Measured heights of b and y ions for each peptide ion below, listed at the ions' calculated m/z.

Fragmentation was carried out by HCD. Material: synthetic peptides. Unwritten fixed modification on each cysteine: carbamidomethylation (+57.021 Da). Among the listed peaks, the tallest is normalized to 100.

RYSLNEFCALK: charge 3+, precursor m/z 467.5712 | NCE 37
147.113 67 y1
260.197 34 y2
319.670 3 y5 2+
320.172 38 b2
331.234 28 y3
382.190 6 b6 2+
407.204 100 b3
441.213 2 y7 2+
491.265 63 y4
520.288 52 b4
634.331 39 b5
638.333 26 y5
763.373 18 b6
767.376 8 y6
881.419 3 y7

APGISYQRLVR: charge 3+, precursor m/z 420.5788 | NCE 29
169.097 3 b2
175.119 7 y1
226.119 2 b3
274.187 1 y2
336.219 1 y5 2+
387.271 1 y3
417.751 2 y6 2+
461.267 20 y7 2+
517.809 14 y8 2+
546.320 100 y9 2+
594.846 17 y10 2+
921.526 1 y7

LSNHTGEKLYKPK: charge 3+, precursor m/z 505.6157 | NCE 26
147.113 3 y1
201.123 11 b2
244.166 21 y2
324.708 8 y5 2+
372.261 4 y3
388.755 7 y6 2+
434.220 7 b8 2+
452.225 4 b4
490.762 18 b9 2+
532.311 9 y9 2+
535.324 22 y4
553.273 4 b5
600.840 19 y10 2+
610.294 3 b6
636.341 14 b11 2+
648.408 19 y5
657.862 57 y11 2+
684.867 4 b12 2+
701.378 100 y12 2+
739.337 13 b7
867.432 8 b8
962.567 2 y8
1063.615 2 y9

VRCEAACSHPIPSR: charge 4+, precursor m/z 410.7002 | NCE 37
175.119 17 y1
180.106 1 y3 2+
208.607 1 b3 2+
256.177 13 b2
262.151 3 y2
273.129 3 b4 2+
285.174 2 y5 2+
308.647 1 b5 2+
342.171 21 y9 3+
353.703 7 y6 2+
359.204 36 y3
397.219 1 y7 2+
416.207 10 b3
472.288 7 y4
477.235 5 y8 2+
489.227 1 b13 3+
512.753 5 y9 2+
545.250 25 b4
548.272 2 y10 2+
569.341 100 y5
616.287 8 b5
687.324 2 b6
706.399 6 y6
793.432 7 y7
953.462 1 y8

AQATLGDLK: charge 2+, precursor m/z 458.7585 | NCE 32
147.113 12 y1
200.103 65 b2
260.197 50 y2
271.140 9 b3
273.168 1 y5 2+
323.692 1 y6 2+
372.188 1 b4
375.224 7 y3
423.240 1 y8 2+
432.245 31 y4
485.272 1 b5
545.329 23 y5
646.377 32 y6
717.414 100 y7
845.473 1 y8